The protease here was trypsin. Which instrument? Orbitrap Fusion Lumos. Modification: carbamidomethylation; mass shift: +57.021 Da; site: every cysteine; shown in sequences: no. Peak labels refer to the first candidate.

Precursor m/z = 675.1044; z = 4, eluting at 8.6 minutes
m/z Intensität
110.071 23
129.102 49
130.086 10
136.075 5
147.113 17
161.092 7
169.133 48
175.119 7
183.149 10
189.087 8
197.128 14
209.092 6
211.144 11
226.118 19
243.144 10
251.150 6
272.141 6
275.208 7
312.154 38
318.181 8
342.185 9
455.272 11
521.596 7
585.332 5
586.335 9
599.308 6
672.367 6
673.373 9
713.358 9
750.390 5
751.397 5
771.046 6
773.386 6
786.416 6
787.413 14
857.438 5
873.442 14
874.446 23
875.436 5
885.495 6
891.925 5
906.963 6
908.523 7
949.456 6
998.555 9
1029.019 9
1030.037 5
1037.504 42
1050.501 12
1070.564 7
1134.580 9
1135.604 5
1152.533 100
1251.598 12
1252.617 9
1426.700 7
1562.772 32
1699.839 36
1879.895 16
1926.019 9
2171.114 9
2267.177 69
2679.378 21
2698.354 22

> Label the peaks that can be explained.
{"147.113": "y1", "275.208": "y2", "908.523": "y8", "599.308": "y10(2+)", "713.358": "y12(2+)", "1562.772": "y13", "521.596": "y13(3+)", "1699.839": "y14", "906.963": "y15(2+)", "1926.019": "y16", "1029.019": "y17(2+)", "2267.177": "y19", "189.087": "b2", "885.495": "b8", "998.555": "b9", "129.102": "y1-H2O", "130.086": "y1-NH3", "773.386": "y13-NH3(2+)", "161.092": "a2", "342.185": "int(PLM)", "455.272": "int(PLMI)", "110.071": "imm H"}

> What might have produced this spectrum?
TSNKPLMIIHHLDECPHSQALKK (0.99)

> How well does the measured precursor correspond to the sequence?
By calculation the m/z is 675.1045, which means an error of -0.2 ppm.

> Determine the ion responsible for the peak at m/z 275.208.
The ion y2 gives the peak at m/z 275.208; it corresponds to the last 2 residues (KK), charge 1+.

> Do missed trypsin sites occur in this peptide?
1: after K22.

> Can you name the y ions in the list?
y1, y2, y8, y10, y12, y13, y14, y15, y16, y17 and y19.